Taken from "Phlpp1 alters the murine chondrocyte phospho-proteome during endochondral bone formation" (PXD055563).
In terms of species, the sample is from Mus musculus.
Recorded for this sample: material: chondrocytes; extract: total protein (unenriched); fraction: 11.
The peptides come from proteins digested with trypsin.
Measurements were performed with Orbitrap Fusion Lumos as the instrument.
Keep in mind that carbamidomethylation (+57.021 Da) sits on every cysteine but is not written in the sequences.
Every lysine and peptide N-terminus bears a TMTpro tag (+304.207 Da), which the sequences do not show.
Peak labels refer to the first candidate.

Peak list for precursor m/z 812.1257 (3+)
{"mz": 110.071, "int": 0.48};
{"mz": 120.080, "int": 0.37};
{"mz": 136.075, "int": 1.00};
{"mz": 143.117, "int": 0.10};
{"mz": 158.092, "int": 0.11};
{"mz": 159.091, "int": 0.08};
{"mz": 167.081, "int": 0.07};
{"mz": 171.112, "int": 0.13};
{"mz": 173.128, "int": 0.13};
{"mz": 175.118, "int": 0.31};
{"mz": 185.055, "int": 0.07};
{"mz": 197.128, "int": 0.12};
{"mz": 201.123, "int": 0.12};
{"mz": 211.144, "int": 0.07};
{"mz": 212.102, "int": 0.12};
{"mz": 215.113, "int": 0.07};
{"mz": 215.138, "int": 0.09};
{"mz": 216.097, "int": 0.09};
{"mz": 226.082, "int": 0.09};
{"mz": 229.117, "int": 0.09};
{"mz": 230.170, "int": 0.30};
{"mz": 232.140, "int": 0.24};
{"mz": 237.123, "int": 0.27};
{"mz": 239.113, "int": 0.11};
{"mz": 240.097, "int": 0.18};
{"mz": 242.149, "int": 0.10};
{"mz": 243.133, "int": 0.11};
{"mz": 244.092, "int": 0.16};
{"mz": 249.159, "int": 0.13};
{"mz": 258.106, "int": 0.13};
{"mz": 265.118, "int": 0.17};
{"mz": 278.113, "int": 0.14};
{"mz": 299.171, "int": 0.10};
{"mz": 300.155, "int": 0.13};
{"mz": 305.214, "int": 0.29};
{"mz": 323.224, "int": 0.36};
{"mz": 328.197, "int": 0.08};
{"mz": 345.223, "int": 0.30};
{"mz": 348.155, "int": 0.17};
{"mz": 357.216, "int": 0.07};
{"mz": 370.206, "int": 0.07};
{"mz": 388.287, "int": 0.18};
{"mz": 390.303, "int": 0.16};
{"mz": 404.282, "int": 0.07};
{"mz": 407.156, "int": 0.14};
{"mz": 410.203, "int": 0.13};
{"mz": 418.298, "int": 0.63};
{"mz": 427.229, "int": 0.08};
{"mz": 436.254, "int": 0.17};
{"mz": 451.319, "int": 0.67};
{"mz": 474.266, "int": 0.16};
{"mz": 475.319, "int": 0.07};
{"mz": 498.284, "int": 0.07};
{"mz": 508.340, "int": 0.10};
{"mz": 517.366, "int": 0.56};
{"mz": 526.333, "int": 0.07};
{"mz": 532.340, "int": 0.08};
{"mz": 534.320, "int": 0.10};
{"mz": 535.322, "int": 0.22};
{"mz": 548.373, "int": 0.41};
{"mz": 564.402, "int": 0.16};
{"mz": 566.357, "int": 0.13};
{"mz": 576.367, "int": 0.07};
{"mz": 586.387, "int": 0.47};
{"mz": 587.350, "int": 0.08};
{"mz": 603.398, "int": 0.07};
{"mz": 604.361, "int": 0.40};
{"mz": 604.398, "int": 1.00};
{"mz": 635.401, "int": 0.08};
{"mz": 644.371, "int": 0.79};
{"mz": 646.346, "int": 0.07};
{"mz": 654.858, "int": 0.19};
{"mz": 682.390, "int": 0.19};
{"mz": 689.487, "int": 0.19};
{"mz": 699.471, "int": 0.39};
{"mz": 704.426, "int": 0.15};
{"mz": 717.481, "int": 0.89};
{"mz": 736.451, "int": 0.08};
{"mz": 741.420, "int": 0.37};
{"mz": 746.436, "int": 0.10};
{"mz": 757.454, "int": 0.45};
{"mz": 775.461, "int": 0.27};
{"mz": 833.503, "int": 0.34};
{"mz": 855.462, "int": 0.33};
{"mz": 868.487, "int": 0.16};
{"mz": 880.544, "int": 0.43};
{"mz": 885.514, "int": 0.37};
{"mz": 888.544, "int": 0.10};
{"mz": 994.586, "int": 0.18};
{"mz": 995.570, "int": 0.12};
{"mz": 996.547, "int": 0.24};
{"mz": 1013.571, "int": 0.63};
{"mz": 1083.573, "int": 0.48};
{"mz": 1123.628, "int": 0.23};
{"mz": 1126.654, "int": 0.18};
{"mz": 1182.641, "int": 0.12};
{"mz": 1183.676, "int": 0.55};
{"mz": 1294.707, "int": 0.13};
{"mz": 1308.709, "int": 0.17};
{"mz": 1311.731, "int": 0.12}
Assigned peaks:
y1 175.118
y2 232.140
y3 345.223
y4 474.266
y5 587.350
y6 644.371
y7 757.454
y8 885.514
y9 1013.571
y10 1126.654
y11 1183.676
y12 1311.731
b1 418.298
b2 517.366
b3 604.398
b4 717.481
b5 880.544
b6 994.586
b7 1123.628
b9 1308.709
y1-NH3 158.092
y2-NH3 215.113
y3-NH3 328.197
y8-NH3 868.487
y9-NH3 996.547
y9-H2O++ 498.284
y12-NH3 1294.707
b3-H2O 586.387
b4-H2O 699.471
a1 390.303
a4 689.487
int. GI-CO 143.117
int. GI 171.112
int. SI-CO 173.128
int. SI 201.123
int. LE-CO 215.138
int. NE-CO 216.097
int. NE-H2O 226.082
int. EQ-H2O 240.097
int. IQ 242.149
int. LE 243.133
int. NE 244.092
int. EQ 258.106
int. YN 278.113
int. QGI 299.171
int. GLE 300.155
int. IQQ 370.206
int. YNE 407.156
int. QGIQ 427.229
imm(Y) 136.075
intact tag 305.214
Putative IDs:
- LVSIYNEQGIQQLGLELGR	99%
Modifications: only the fixed ones | Explained intensity: 60% | Observed mass: 2433.355 Da | Cleavage: one end was not made by the enzyme | Order not fixed by the main ion series: none